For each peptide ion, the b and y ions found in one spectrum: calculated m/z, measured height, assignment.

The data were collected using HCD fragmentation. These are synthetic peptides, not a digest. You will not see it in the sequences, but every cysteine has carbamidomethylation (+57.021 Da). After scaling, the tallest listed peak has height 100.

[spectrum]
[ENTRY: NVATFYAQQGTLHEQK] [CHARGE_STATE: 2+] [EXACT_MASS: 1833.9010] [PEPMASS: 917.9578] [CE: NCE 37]
m/z	Intensität %	Zuordnung
147.11	7	y1
214.12	100	b2
275.17	11	y2
285.16	38	b3
386.20	31	b4
404.21	10	y3
533.27	2	b5
541.27	56	y4
654.36	42	y5
696.34	3	b6
725.36	1	y12++
755.40	7	y6
767.37	2	b7
812.43	29	y7
940.48	7	y8
1068.54	6	y9
1139.58	28	y10
1302.64	20	y11
1449.71	8	y12
1550.76	6	y13
1621.80	3	y14

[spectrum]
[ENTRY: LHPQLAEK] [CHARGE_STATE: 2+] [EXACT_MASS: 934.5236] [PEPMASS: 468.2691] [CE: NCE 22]
m/z	Intensität %	Zuordnung
147.11	2	y1
251.15	78	b2
411.73	11	y7++
685.39	100	y6
789.43	1	b7

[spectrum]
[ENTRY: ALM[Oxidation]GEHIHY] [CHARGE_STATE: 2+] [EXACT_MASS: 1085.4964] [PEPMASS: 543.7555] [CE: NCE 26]
m/z	Intensität %	Zuordnung
182.08	10	y1
185.13	29	b2
319.14	22	y2
332.16	13	b3
378.18	1	y6++
389.19	2	b4
432.22	8	y3
451.69	100	y7++
453.22	43	b8++
508.24	35	y8++
518.23	4	b5
569.28	14	y4
655.29	8	b6
698.33	4	y5
755.35	57	y6
768.37	10	b7
902.38	59	y7
905.43	6	b8